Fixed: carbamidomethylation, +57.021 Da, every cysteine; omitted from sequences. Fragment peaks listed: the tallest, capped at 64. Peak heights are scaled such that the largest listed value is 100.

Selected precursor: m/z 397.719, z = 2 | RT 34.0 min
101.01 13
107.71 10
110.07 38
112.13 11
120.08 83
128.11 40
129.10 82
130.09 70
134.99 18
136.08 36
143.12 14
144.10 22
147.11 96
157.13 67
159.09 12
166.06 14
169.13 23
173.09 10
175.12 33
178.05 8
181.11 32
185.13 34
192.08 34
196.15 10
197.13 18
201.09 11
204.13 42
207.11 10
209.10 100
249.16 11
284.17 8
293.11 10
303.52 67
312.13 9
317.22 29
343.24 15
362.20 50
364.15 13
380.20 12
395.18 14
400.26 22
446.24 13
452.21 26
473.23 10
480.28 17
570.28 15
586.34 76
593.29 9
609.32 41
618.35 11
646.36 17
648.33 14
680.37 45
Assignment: AHWGPVK
Probability correct: 0.98
PTMs: none
Formula: C38H55N11O8
Theoretical neutral mass: 793.4235 Da
Protein: Phage tail sheath family protein (KB449_26455, A0ABT6TP64)
Position in protein: 43-49
Order taken from the database: P5-V6
Peak labels:
110.07 Imm-H
129.10 y1-H2O
130.09 y1-NH3
147.11 y1
159.09 Imm-W
181.11 a2
209.10 b2
343.24 y3
362.20 y6++
395.18 b3
400.26 y4
452.21 b4
586.34 y5
648.33 b6

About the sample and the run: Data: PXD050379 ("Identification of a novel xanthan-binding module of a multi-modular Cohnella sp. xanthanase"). Sample source (organism): Cohnella sp. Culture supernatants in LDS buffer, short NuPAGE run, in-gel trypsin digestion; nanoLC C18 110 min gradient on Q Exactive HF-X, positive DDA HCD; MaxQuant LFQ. The sample: strain: 56 VKM B-36720; genome: JAZDQE000000000; material: culture supernatant (secretome); extract: in-gel tryptic digest. Cleaved with trypsin. Precursors were fragmented using HCD.